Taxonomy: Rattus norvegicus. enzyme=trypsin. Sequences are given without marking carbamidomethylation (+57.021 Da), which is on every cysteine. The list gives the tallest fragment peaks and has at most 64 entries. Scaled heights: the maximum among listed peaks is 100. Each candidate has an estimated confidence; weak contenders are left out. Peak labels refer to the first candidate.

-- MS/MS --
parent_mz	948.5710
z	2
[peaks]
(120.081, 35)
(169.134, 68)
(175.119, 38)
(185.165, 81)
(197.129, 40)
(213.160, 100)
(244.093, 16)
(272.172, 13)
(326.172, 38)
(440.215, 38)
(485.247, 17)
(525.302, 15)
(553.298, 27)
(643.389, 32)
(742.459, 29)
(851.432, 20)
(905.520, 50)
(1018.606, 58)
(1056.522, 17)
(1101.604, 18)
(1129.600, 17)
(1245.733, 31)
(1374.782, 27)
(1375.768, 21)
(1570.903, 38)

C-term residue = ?
R (arginine).

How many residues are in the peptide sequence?
Residues: 17.

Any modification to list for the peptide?
No modification to report.

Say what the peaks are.
169.134,internal PV-CO
175.119,y1
185.165,a2
197.129,internal PV
213.160,b2
244.093,internal EN
326.172,internal PVE
440.215,internal PVEN
553.298,internal PVENI
643.389,y6
742.459,y7
905.520,y8
1018.606,y9
1245.733,y11
1374.782,y12
1570.903,y14

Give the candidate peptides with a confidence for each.
VLLPVENILYVGALLNR (confident)

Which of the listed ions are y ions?
y1, y6, y7, y8, y9, y11, y12 and y14.

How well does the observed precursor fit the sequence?
Theoretical m/z = 948.5695, thus error = +1.6 ppm.